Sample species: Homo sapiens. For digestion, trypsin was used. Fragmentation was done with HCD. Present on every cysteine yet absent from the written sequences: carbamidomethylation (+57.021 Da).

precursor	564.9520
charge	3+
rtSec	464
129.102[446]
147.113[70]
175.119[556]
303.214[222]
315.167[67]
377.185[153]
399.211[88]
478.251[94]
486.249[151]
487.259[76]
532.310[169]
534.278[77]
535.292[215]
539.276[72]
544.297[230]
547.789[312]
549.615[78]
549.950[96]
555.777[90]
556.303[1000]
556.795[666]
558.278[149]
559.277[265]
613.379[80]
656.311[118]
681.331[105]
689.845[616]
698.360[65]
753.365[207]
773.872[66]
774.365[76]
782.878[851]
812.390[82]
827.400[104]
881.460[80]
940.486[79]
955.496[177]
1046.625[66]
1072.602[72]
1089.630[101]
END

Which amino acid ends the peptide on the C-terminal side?
Arginine (R).

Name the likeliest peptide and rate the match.
KGEPERDKPGAESHR - 99%

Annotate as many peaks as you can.
y1 at 175.119; y3 at 399.211; y6 at 656.311; y7 at 753.365; y7^2 at 377.185; y8 at 881.460; y12^2 at 689.845; y14^2 at 782.878; b3 at 315.167; b7 at 812.390; b8 at 940.486; b10^2 at 547.789; y12-NH3^2 at 681.331; y14-H2O^2 at 773.872; y14-NH3^2 at 774.365; b10-NH3^2 at 539.276; precursor-NH3^3 at 559.277

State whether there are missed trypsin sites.
Yes; the enzyme missed 2, after K1 and R6.

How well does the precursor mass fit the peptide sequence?
The m/z calculates to 564.9519, so the error is +0.1 ppm.